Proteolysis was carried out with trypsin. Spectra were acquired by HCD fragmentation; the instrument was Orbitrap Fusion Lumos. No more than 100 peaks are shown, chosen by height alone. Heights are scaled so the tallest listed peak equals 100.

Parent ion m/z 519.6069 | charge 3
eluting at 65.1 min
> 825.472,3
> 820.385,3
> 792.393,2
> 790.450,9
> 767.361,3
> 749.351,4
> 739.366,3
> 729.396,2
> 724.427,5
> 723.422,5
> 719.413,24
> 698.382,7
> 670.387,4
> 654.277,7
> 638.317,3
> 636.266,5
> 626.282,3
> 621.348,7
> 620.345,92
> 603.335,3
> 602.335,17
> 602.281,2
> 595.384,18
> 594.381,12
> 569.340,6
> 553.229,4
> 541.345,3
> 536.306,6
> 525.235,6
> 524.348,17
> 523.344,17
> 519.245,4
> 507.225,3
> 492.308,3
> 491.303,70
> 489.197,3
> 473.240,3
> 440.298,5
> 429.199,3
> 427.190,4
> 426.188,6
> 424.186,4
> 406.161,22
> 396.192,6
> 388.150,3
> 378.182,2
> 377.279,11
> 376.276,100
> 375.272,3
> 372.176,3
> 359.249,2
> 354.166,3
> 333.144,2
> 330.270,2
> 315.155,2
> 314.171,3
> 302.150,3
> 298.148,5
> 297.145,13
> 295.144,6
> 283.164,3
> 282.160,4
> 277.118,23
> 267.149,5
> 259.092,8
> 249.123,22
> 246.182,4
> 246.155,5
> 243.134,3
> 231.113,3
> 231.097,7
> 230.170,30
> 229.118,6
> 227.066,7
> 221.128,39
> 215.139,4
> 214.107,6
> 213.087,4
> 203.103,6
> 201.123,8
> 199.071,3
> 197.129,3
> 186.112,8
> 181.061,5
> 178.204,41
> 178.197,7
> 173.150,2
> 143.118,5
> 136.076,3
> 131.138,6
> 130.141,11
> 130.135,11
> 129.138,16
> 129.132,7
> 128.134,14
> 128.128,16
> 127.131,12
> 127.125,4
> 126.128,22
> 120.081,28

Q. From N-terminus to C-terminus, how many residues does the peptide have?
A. The peptide is 11 residues long.

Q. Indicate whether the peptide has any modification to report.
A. Modified: yes (a TMT 6/10/11-plex tag on K11).

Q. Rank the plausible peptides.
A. TFFEELAVEDK[TMT6plex]
How sure: high, 99%

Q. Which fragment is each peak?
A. 376.276 y1, 620.345 y3, 491.303 y2, 221.128 a2, 230.170 intact tag, 120.081 Imm-F, 719.413 y4, 277.118 int. FE, 126.128 reporter, 249.123 b2, 406.161 int. FEE, 602.335 y3-H2O, 128.128 reporter, 129.138 reporter, 128.134 reporter, 127.131 reporter, 377.279 y1 isotope, 130.141 reporter, 130.135 reporter, 790.450 y5, 259.092 int. EE, 201.123 int. VE-CO, 621.348 y3 isotope, 654.277 b5, 231.097 int. EE-CO, 129.132 reporter, 131.138 reporter, 229.118 int. VE, 295.144 int. FF, 525.235 b4, 396.192 b3, 636.266 b5-H2O, 246.155 y2++, 267.149 int. FF-CO, 553.229 int. FFEE, 749.351 b6-H2O, 127.125 reporter, 424.186 int. FFE, 519.245 int. FEEL, 215.139 int. EL-CO, 354.166 int. EEL-H2O, 314.171 int. ELA, 243.134 int. EL, 492.308 y2 isotope, 507.225 b4-H2O, 820.385 b7-H2O, 767.361 b6, 231.113 b2-H2O, 603.335 y3-H2O isotope, 372.176 int. EEL, 626.282 a5, 739.366 a6, 388.150 int. FEE-H2O, 359.249 y1-NH3, 378.182 b3-H2O